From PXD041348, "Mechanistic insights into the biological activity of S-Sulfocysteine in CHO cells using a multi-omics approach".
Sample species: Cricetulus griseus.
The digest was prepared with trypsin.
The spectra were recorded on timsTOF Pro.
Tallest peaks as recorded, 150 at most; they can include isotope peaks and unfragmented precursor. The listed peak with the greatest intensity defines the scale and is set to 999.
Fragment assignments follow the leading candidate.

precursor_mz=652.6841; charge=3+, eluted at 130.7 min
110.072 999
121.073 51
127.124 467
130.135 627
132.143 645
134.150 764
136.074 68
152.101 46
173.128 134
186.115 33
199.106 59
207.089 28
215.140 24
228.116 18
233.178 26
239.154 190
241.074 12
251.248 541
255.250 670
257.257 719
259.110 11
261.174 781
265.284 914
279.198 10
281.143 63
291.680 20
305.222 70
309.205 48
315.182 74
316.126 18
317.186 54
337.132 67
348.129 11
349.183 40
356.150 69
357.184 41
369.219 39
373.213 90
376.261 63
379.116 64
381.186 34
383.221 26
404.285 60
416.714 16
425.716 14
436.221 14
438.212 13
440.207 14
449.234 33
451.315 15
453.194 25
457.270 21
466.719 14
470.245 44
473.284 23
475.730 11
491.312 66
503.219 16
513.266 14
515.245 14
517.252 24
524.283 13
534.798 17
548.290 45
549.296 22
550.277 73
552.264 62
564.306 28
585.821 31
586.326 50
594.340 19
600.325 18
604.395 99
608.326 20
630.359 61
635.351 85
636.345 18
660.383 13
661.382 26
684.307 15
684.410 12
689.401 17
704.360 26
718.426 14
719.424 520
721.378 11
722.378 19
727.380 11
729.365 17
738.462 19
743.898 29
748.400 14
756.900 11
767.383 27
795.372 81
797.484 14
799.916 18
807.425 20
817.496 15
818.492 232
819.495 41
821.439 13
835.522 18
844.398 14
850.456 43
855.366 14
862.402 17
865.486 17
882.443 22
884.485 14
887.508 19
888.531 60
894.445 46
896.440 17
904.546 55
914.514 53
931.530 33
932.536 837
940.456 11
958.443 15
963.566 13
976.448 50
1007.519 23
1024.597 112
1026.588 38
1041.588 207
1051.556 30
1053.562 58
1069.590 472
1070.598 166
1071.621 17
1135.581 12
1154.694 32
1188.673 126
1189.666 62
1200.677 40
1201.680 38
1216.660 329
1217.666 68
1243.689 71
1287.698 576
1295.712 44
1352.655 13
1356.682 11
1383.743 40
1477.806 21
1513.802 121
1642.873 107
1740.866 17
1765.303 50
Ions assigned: 349.183 [y3+]; 436.221 [y4+]; 795.372 [y7+]; 894.445 [y8+]; 1007.519 [y9+]; 564.306 [b3+]; 635.351 [b4+]; 722.378 [b5+]; 850.456 [b6+]; 1216.660 [y11-H2O+]; 704.360 [b5-H2O+]; 127.124 [tag reporter]; 130.135 [tag reporter]; 132.143 [tag reporter]; 134.150 [tag reporter]; 1217.666 [y11-H2O+ iso1]
Best match: [TMTpro]-AMGASQVLVMDLSSSR
Chance of being right: 0.90
Monoisotopic mass: 1955.0141 Da
Precursor mass error: +8.4 ppm
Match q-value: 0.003
From protein: Sorbitol dehydrogenase (Sord, G3H0S4)
Location: 194-209
Species: Cricetulus griseus
Measured neutral mass: 1955.030 Da
Order taken from the database: A1-G3, M10-L12, S14-R16